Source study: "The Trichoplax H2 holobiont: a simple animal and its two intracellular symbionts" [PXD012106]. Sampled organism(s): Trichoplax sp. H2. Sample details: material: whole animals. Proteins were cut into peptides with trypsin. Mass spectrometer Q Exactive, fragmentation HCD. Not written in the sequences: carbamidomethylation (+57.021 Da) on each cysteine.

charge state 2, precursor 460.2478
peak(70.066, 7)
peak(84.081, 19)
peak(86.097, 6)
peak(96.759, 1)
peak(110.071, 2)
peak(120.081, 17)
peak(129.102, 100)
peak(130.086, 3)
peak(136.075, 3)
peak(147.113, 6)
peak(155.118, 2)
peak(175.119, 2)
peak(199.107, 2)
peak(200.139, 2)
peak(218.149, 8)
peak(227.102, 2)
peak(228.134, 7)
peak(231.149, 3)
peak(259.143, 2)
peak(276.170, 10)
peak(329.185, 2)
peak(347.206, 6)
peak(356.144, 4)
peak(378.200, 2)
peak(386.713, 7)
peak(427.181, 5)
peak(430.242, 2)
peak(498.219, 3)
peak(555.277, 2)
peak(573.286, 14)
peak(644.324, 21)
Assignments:
- 70.066: immonium P
- 84.081: immonium K-NH3
- 120.081: immonium F
- 129.102: y1-H2O
- 130.086: y1-NH3
- 147.113: y1
- 200.139: y2-H2O
- 218.149: y2
- 259.143: b2-NH3
- 276.170: b2
- 329.185: y3-H2O
- 347.206: b3
- 356.144: int(PEE)
- 378.200: y7-NH3++
- 386.713: y7++
- 427.181: int(APEE)
- 555.277: y5-H2O
- 573.286: y5
- 644.324: y6
Shortlist:
#1 FKAPEEAK [0.99]
Precursor error: -0.0 ppm | Explained intensity: 87% | Bond coverage: 5 of 7 | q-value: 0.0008 | From protein: NAC-A/B domain-containing protein (TRIADDRAFT_38286, B3S8H1)